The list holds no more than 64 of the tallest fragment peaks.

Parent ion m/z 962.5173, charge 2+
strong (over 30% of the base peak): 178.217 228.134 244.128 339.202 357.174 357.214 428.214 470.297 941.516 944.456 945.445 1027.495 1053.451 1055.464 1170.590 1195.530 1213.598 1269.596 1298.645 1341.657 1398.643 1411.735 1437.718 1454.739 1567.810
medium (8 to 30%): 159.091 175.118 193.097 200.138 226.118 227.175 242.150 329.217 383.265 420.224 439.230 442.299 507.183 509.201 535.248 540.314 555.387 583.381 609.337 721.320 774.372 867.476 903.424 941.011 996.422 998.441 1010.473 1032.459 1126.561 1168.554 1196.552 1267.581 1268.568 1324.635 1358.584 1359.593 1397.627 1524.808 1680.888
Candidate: DKLILQSVC[+57.0215]TR[+0.9840]AVTYR (good, 90%)
PTMs: carbamidomethylation on C9 and citrullination on R11 | Molecular formula: C83H142N24O26S | Theoretical neutral mass: 1923.0248 Da | Error: -2.5 ppm | Explained intensity: 46% | Bonds covered: 11 of 15 | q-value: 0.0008 | Protein match: Integrin beta-8 (ITGB8, P26012) | Measured neutral mass: 1923.020 Da
Ions assigned:
ion	m/z
y1	175.118
y3	439.230
y5	609.337
y7	867.476
y8	1027.495
y9	1126.561
y10	1213.598
y11	1341.657
y12	1454.739
y13	1567.810
y14	1680.888
b2	244.128
b3	357.214
b4	470.297
b5	583.381
y8-NH3	1010.473
y10-NH3	1196.552
y11-NH3	1324.635
y12-NH3	1437.718
b2-H2O	226.118
b3-H2O	339.202
a3	329.217
a4	442.299
a5	555.387
LI internal	227.175
LQ internal	242.150

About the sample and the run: Sample: Homo sapiens. The protease used was trypsin. Instrument of acquisition: Orbitrap Fusion Lumos.